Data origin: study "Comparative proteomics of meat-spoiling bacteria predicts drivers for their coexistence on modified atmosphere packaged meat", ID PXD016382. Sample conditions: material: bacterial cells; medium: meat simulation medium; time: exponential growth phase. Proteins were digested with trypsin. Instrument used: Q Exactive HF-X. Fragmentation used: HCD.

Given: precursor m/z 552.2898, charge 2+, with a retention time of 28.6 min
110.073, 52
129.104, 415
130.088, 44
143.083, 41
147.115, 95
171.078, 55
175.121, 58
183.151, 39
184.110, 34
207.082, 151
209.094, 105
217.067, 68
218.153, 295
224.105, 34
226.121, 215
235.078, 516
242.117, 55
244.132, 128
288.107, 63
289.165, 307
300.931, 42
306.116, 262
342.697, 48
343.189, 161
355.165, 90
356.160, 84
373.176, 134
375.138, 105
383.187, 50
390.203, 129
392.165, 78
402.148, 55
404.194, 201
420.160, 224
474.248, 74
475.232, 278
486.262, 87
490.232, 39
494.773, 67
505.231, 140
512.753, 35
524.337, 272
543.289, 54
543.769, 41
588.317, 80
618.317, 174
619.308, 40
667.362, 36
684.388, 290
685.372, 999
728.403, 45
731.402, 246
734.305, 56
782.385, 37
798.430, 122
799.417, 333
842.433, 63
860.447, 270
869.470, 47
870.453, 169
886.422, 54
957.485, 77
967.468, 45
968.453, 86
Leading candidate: DKELIDGDAK [0.99]
Elemental formula: C46H78N12O19 | Calculated monoisotopic mass: 1102.5506 Da | Error: +13.1 ppm | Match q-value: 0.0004 | Specificity: one end was not made by the enzyme | Residues the ladder does not order: G7-D8
Assignments: 129.104 (y(1)-H2O); 130.088 (y(1)-NH3); 147.115 (y(1)); 218.153 (y(2)); 226.121 (b(2)-H2O); 244.132 (b(2)); 355.165 (b(3)-H2O); 373.176 (b(3)); 390.203 (y(4)); 486.262 (b(4)); 494.773 (y(9)^2); 505.231 (y(5)); 543.289 (parent-H2O^2); 618.317 (y(6)); 731.402 (y(7)); 842.433 (y(8)-H2O); 860.447 (y(8)); 886.422 (b(8))